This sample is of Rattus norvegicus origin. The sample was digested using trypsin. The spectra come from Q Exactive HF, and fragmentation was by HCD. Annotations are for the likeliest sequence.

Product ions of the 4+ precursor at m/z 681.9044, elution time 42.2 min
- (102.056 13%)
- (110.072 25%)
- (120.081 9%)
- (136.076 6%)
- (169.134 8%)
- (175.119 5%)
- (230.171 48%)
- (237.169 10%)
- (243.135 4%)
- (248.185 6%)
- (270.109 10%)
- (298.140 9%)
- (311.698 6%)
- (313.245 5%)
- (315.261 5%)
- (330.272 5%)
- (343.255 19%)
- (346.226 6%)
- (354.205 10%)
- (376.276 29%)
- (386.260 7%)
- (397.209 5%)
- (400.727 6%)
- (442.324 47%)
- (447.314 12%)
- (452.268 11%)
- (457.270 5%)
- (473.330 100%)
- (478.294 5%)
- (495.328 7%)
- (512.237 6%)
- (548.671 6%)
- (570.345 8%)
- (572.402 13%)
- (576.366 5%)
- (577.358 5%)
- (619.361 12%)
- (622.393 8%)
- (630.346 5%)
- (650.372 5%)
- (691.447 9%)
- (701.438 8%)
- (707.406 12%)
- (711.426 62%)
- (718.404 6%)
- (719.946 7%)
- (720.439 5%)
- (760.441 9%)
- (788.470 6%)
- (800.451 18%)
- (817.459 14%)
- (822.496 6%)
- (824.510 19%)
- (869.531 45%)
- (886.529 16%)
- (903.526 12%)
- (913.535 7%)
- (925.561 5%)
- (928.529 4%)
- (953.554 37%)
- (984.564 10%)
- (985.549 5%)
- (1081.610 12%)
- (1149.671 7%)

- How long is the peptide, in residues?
  19 residues in total.

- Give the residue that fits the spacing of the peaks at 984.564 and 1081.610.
  The difference is 97.046, which corresponds to proline (P), residue mass 97.053.

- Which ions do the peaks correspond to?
  376.28 y1+ +K[TMT6plex] | 473.33 y2+ +P | 237.17 y2++ | 572.40 y3+ +V | 701.44 y4+ +E | 869.53 y6+ +PA | 984.56 y7+ +D | 1081.61 y8+ +P | 719.95 y9++ +K[TMT6plex] | 788.47 y10++ +H | 886.53 y12++ +PV | 343.26 b1+ +[TMT6plex]-L | 442.32 b2+ +V | 711.43 b5+ +PGD | 824.51 b6+ +L | 953.55 b7+ +E | 1149.67 b9+ +PV | 822.50 b11++ +HK[TMT6plex] | 548.67 b11+++ | 928.53 b13++ +PD | 619.36 b13+++ | 718.40 b16+++ +PAE | 315.26 a1+ | 925.56 a7+ | 243.14 LE internal | 270.11 PGD internal | 298.14 PAE internal | 397.21 PAEV internal | 495.33 HK[TMT6plex] internal | 512.24 PGDLE internal | 570.35 K[TMT6plex]PD internal | 691.45 PVHK[TMT6plex] internal | 707.41 HK[TMT6plex]PD internal | 903.53 PVHK[TMT6plex]PD internal | 102.06 E immonium | 110.07 H immonium | 230.17 whole tag

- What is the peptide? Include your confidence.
  [TMT6plex]-LVPGDLEPVHK[TMT6plex]PDPAEVPK[TMT6plex]
Confidence: 99%

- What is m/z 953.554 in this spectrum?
  At m/z 953.554 the ion is b7+, which denotes the first 7 residues (LVPGDLE), charge 1+.

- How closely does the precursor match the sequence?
  Referenced to the computed m/z of 681.9030, the error is +2.0 ppm.

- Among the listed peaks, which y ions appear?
  y1, y2, y3, y4, y6, y7, y8, y9, y10 and y12.